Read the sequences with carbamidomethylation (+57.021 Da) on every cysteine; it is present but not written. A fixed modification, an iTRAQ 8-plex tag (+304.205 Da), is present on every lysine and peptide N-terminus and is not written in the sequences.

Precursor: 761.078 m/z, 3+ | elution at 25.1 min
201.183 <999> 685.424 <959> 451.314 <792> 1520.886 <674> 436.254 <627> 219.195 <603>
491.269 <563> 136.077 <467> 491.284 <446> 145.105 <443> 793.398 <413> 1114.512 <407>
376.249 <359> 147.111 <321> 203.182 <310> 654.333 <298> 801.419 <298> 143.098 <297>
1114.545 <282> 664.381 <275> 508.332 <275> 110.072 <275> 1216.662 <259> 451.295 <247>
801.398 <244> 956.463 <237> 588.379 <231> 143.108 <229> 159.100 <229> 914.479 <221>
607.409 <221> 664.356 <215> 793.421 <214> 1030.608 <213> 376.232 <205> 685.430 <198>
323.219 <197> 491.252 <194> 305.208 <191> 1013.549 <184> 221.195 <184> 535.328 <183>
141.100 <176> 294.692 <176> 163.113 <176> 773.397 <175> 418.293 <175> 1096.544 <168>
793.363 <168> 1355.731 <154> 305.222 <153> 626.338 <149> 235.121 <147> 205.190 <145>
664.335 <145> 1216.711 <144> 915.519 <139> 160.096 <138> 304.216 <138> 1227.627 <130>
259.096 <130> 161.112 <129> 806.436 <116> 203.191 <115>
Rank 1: MVEEYTGLQIQPHK
Confidence: moderate
Alternatives: MVEEYTGLQLQPHK (very weak)
I/L variants: identical fragment masses.
Fragment assignments (first sequence): 110.072 [immonium H]; 136.077 [immonium Y]; 294.692 [y2^2+]; 436.254 [b1]; 451.314 [y1]; 535.328 [b2]; 588.379 [y2]; 664.356 [b3]; 685.430 [y3]; 793.398 [b4]; 956.463 [b5]; 1096.544 [b7-H2O]; 1114.545 [b7]; 1227.627 [b8]

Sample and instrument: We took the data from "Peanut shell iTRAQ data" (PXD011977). Sample organism: Arachis hypogaea. Experimental condition: run type: fraction series; material: shell; extract: high-pH reversed-phase peptide fraction; itraq channels: mixed treatment conditions. Enzyme used for proteolysis: trypsin. Data were collected on TripleTOF 5600.